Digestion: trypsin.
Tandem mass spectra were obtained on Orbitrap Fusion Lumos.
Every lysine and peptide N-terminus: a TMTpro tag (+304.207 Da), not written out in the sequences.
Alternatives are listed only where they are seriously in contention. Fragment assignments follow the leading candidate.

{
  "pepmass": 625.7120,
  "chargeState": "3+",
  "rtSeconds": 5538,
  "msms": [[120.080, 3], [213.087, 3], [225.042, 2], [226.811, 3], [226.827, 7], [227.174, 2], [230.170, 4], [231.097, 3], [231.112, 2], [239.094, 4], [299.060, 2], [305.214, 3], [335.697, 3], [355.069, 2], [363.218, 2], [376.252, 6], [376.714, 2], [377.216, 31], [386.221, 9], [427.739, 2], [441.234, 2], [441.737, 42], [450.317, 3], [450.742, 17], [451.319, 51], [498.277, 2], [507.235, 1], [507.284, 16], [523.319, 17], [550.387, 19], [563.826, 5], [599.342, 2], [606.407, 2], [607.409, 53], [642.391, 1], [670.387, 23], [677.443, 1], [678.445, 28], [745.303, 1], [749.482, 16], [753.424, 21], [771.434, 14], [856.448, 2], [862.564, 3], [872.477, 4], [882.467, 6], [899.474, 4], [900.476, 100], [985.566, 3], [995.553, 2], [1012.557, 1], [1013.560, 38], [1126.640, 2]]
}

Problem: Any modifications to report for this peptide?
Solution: No, nothing to report.

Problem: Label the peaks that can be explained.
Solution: 451.32 is y(1) +K, 550.39 is y(2) +V, 607.41 is y(3) +G, 678.45 is y(4) +A, 749.48 is y(5) +A, 862.56 is y(6) +L, 376.25 is b(1) +A, 523.32 is b(2) +F, 670.39 is b(3) +F, 771.43 is b(4) +T, 900.48 is b(5) +E, 1013.56 is b(6) +L, 1126.64 is b(7) +L, 753.42 is b(4)-H2O, 882.47 is b(5)-H2O, 995.55 is b(6)-H2O, 642.39 is a(3), 872.48 is a(5), 985.57 is a(6), 213.09 is int. TE-H2O, 227.17 is int. LL, 231.10 is int. TE, 120.08 is F immonium, 305.21 is cleaved tag

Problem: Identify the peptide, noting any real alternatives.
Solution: AFFTELLAAGVK
How sure: 99%